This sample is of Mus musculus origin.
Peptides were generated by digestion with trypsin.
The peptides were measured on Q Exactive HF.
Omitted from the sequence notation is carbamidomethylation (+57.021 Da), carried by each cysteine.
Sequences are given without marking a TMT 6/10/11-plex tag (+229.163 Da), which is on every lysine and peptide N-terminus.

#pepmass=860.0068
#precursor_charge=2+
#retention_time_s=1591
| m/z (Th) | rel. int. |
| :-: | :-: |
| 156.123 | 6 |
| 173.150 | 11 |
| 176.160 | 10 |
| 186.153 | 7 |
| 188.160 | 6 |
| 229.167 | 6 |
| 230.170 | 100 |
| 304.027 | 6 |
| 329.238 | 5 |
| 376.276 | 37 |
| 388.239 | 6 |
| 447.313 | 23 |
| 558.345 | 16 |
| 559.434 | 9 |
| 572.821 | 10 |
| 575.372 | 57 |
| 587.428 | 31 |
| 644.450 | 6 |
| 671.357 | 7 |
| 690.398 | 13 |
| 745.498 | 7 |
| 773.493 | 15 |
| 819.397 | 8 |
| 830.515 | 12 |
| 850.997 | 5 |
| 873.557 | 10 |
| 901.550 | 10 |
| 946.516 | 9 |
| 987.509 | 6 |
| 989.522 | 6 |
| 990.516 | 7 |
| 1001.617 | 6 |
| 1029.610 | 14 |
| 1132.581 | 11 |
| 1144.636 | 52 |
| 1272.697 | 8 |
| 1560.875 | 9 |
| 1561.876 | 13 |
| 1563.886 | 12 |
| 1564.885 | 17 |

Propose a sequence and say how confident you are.
KGEGAQN[+0.9840]QAK
Match confidence: 99%
Also possible: n/a

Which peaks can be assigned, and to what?
376.276  y1
447.313  y2
575.372  y3
690.398  y4
946.516  y7
1132.581  y9
587.428  b1
644.450  b2
773.493  b3
830.515  b4
901.550  b5
1029.610  b6
1144.636  b7
572.821  b7^2+
1272.697  b8
558.345  y3-NH3
559.434  a1
745.498  a3
873.557  a5
1001.617  a6
850.997  p-H2O^2+
230.170  tag ion

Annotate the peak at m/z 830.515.
What appears at m/z 830.515 is b4, namely the first 4 residues (KGEG), charge 1+.

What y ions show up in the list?
y1, y2, y3, y4, y7 and y9.